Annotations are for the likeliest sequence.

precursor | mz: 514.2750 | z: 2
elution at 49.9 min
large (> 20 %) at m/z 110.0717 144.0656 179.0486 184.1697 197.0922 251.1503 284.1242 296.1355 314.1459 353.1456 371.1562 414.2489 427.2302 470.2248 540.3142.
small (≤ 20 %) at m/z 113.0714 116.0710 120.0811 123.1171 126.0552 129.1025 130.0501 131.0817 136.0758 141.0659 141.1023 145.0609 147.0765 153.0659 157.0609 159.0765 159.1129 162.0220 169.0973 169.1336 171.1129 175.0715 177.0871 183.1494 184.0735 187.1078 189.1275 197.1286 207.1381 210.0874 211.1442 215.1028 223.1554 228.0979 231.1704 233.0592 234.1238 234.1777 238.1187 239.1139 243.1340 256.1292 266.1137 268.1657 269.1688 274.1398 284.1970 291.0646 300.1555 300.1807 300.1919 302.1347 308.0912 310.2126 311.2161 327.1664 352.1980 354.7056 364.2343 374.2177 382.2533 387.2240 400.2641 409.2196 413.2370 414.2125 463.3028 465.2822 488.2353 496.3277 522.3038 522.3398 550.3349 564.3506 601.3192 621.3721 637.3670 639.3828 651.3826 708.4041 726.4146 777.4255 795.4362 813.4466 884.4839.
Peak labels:
| m/z | ion |
|---|---|
| 110.07 | imm(H) |
| 116.07 | a1 |
| 144.07 | b1 |
| 147.08 | internal SS-CO |
| 157.06 | internal SS-H2O |
| 159.08 | y2-H2O |
| 175.07 | internal SS |
| 177.09 | y2 |
| 187.11 | a2 |
| 197.09 | b2-H2O |
| 215.10 | b2 |
| 223.16 | internal LH-CO |
| 239.11 | internal HT |
| 251.15 | internal LH |
| 274.14 | a3 |
| 284.12 | b3-H2O |
| 296.14 | y3-H2O |
| 300.19 | internal SVL |
| 302.13 | b3 |
| 314.15 | y3 |
| 352.20 | internal LHT |
| 354.71 | y7-H2O^2+ |
| 364.23 | internal LLH |
| 371.16 | b4-H2O |
| 387.22 | internal SSVL |
| 409.22 | y4-H2O |
| 427.23 | y4 |
| 463.30 | internal VLLH |
| 465.28 | internal LLHT |
| 470.22 | b5-H2O |
| 488.24 | b5 |
| 522.30 | y5-H2O |
| 540.31 | y5 |
| 601.32 | b6 |
| 621.37 | y6-H2O |
| 639.38 | y6 |
| 708.40 | y7-H2O |
| 726.41 | y7 |
| 795.44 | y8-H2O |
| 813.45 | y8 |
| 884.48 | y9 |
Putative peptide: [Acetyl]-TASSVLLHTG
Match confidence: almost certain
Alternative assignments: none in contention
PTMs: acetylation on the N-terminus
Calculated monoisotopic mass: 1026.5346 Da
Explained intensity: 61%

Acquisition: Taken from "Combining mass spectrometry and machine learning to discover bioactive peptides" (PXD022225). The sample under study is from Mus musculus. Undigested sample; no protease applied. Method used for fragmentation: HCD.